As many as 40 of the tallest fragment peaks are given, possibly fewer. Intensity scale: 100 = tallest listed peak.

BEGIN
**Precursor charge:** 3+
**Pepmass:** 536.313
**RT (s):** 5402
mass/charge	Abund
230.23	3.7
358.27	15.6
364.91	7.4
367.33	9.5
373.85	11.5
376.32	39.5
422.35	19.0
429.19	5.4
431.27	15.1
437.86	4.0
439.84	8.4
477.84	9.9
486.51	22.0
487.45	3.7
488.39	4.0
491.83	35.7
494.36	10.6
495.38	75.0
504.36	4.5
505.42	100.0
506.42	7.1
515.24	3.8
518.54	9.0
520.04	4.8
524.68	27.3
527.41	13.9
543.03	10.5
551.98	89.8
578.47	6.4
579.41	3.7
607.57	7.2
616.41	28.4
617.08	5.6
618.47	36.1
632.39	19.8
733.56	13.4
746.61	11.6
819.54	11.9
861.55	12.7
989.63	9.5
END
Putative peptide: (+229.16)-VATMTQQLEK(+229.16) - 90%
Elemental formula: C64[13C]8H125N15[15N]2O21S | Theoretical neutral mass: 1605.9166 Da | Intensity explained: 76% | Observed mass: 1605.917 Da | Residues whose order the peaks leave open: V1-M4
Interpreted peaks: 376.32 -> y1; 505.42 -> y2; 618.47 -> y3; 746.61 -> y4; 373.85 -> y4^2+; 437.86 -> y5^2+; 632.39 -> b4; 733.56 -> b5; 367.33 -> b5^2+; 861.55 -> b6; 431.27 -> b6^2+; 989.63 -> b7; 495.38 -> b7^2+; 551.98 -> b8^2+; 616.41 -> b9^2+; 422.35 -> b6-H2O^2+; 486.51 -> b7-H2O^2+; 543.03 -> b8-H2O^2+; 607.57 -> b9-H2O^2+; 358.27 -> b5-H2O^2+ or y1-H2O; 506.42 -> y2 isotope

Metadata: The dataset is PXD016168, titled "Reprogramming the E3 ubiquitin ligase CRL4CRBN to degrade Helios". The sample analysed here came from Homo sapiens. Experimental condition: run type: fraction series; strain: Jurkat; material: cells; health: T-cell acute lymphoblastic leukemia cell line; time: 4 hours; tmt channels: vehicle (DMSO) x3, ALV1 1 µM, ALV2 1 µM; fraction: 19. The digestion used trypsin. The mass spectrometer used was Orbitrap Fusion Lumos, with CID as the fragmentation method. MS2 resolution: low (0.5 m/z tolerance).